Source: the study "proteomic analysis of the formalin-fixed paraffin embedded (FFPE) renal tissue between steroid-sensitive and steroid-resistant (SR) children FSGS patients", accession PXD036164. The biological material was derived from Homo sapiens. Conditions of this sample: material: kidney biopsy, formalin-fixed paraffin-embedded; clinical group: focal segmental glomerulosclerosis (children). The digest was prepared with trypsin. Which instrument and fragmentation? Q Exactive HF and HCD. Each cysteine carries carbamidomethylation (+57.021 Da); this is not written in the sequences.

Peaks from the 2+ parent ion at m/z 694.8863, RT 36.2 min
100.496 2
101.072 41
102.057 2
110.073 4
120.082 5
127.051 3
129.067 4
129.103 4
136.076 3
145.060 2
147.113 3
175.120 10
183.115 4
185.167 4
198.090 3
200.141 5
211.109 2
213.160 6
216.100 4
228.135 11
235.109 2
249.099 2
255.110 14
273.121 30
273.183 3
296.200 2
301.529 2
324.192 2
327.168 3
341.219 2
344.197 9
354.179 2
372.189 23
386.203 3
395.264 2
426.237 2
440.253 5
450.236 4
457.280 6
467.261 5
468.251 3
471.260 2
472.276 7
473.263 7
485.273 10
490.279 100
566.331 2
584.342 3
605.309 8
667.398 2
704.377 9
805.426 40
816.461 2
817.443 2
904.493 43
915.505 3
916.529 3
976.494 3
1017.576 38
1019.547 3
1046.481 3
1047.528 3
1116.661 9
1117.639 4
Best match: GSQVLVTVDPAFR - 99%
Precursor error: +8.7 ppm
Share of listed intensity explained: 80%
Bonds covered: 9 of 12
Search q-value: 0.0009
Protein: Pyruvate kinase PKLR (PKLR, P30613)
Measured neutral mass: 1387.758 Da
Order taken from the database: G1-S2, P10-F12
Peak identities:
  490.28 y4
  904.49 y8
  101.07 Imm-Q
  805.43 y7
  1017.58 y9
  273.12 b3
  372.19 b4
  255.11 b3-H2O
  228.14 internal QV
  485.27 b5
  175.12 y1
  704.38 y6
  344.20 a4
  605.31 y5
  457.28 a5
  213.16 internal VL
  120.08 Imm-F
  200.14 internal QV-CO
  467.26 b5-H2O
  185.17 internal VL-CO
  216.10 internal SQ
  468.25 b5-NH3
  127.05 b2-H2O
  584.34 b6
  198.09 internal SQ-H2O
  354.18 b4-H2O
  566.33 b6-H2O
  341.22 internal QVL
  145.06 b2